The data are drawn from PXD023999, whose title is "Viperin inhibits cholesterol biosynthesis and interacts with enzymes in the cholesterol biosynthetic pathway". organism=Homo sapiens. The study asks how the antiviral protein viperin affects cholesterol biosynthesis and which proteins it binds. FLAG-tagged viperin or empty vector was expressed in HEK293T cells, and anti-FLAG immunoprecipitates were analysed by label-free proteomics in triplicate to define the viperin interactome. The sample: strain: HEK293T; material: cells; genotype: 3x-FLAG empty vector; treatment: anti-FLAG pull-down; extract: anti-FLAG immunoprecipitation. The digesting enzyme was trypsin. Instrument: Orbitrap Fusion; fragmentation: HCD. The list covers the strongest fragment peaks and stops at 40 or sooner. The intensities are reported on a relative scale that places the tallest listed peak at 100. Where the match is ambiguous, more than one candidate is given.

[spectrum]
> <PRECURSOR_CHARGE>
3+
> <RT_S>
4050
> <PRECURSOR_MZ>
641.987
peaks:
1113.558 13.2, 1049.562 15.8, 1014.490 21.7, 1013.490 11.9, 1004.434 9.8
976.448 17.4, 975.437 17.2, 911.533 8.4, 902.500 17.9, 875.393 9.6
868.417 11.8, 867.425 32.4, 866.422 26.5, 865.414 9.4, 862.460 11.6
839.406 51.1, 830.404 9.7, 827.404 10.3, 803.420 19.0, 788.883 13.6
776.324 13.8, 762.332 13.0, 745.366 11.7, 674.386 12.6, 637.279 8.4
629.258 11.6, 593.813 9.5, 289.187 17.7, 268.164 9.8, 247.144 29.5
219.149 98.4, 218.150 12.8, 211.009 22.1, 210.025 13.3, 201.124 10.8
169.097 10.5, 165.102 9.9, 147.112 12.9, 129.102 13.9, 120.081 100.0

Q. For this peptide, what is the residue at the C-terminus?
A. K (lysine).

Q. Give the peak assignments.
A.
| m/z | ion |
|---|---|
| 147.112 | y1 |
| 218.150 | y2 |
| 289.187 | y3 |
| 674.386 | y7 |
| 803.420 | y8 |
| 902.500 | y9 |
| 1049.562 | y10 |
| 593.813 | y11(2+) |
| 745.366 | y14(2+) |
| 788.883 | y15(2+) |
| 839.406 | y16(2+) |
| 247.144 | b2 |
| 875.393 | b8 |
| 129.102 | y1-H2O |
| 201.124 | y2-NH3 |
| 830.404 | y16-H2O(2+) |
| 219.149 | a2 |
| 120.081 | F immonium |

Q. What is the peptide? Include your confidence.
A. FVTSTSDHFVEGQTVAAK [0.99]